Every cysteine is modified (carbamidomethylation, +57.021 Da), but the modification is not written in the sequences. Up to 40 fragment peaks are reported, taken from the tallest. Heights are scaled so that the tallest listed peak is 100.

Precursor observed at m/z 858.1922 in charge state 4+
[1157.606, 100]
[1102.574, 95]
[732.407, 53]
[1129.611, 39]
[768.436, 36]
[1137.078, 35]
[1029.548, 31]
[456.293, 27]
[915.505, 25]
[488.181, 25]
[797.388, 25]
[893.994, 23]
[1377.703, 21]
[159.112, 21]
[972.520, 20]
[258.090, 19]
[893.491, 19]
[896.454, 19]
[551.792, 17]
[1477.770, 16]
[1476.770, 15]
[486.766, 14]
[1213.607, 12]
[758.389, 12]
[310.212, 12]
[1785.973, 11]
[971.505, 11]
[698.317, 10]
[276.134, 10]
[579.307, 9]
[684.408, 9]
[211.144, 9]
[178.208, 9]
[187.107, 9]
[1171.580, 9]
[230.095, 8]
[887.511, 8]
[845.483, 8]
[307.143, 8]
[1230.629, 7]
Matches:
- SVLRPSQFGGQPCTEPLVVFQPCIPSKLCK, 99%
Monoisotopic mass: 3428.7407 Da
Matched intensity: 92%
Bond coverage: 15 of 29
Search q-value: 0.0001
Measured neutral mass: 3428.740 Da
Order not shown by the fragments: S1-V2, L3-R4, P5-Q7, P12-E15, P16-V18, P22-C23, P25-L28, C29-K30
Ions assigned:
| m/z | ion |
|---|---|
| 307.143 | y2 |
| 732.407 | y6 |
| 845.483 | y7 |
| 1102.574 | y9 |
| 551.792 | y9^2+ |
| 1230.629 | y10 |
| 1377.703 | y11 |
| 1476.770 | y12 |
| 1785.973 | y15 |
| 893.491 | y15^2+ |
| 1137.078 | y19^2+ |
| 758.389 | y19^3+ |
| 187.107 | b2 |
| 456.293 | b4 |
| 768.436 | b7 |
| 915.505 | b8 |
| 972.520 | b9 |
| 486.766 | b9^2+ |
| 1029.548 | b10 |
| 1157.606 | b11 |
| 579.307 | b11^2+ |
| 1213.607 | y10-17 |
| 159.112 | a2 |
| 887.511 | a8 |
| 1129.611 | a11 |
| 211.144 | PL internal |
| 230.095 | PC-28 internal |
| 258.090 | PC internal |
| 276.134 | QF internal |
| 310.212 | PLV internal |
| 488.181 | PCTE internal |
| 684.408 | PLVVFQ internal |
| 698.317 | PCTEPL internal |
| 893.994 | y15^2+ M+1 |
| 1477.770 | y12 M+1 |

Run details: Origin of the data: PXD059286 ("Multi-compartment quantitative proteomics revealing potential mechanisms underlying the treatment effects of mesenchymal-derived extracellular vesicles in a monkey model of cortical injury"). The material is from Macaca mulatta. Recorded for this sample: material: depleted plasma; health: cortical injury of primary motor cortex; time: 14 days after injury (before second infusion). Enzyme: trypsin. Which instrument and fragmentation? Orbitrap Fusion Lumos and HCD.